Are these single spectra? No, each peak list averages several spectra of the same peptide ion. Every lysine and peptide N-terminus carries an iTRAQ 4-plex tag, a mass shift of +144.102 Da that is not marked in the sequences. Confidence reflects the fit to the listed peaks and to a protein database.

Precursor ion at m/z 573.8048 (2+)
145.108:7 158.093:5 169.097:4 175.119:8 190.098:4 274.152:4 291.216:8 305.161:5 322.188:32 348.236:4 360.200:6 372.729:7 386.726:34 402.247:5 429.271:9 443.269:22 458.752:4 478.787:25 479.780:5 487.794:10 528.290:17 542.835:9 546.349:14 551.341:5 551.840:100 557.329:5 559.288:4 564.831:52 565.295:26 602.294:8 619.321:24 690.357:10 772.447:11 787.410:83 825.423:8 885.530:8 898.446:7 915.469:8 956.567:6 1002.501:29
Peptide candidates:
* SQPAPAEFR 99%
Modified residues: only the fixed ones | Chemical formula: C48[13C]3H79N14[15N]O15 | Matched intensity: 41% | Stretches of unproven order: P5-E7
What each peak is:
m/z 145.108: whole tag
m/z 158.093: y(1)-NH3
m/z 169.097: internal-PA
m/z 175.119: y(1)
m/z 305.161: y(2)-NH3
m/z 322.188: y(2)
m/z 360.200: b(2)
m/z 528.290: b(4)
m/z 565.295: parent-NH3^2
m/z 602.294: y(5)-NH3
m/z 619.321: y(5)
m/z 690.357: y(6)
m/z 787.410: y(7)
m/z 825.423: b(7)
m/z 898.446: y(8)-NH3
m/z 915.469: y(8)

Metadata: The material is from Plasmodium falciparum. Precursors were fragmented using HCD.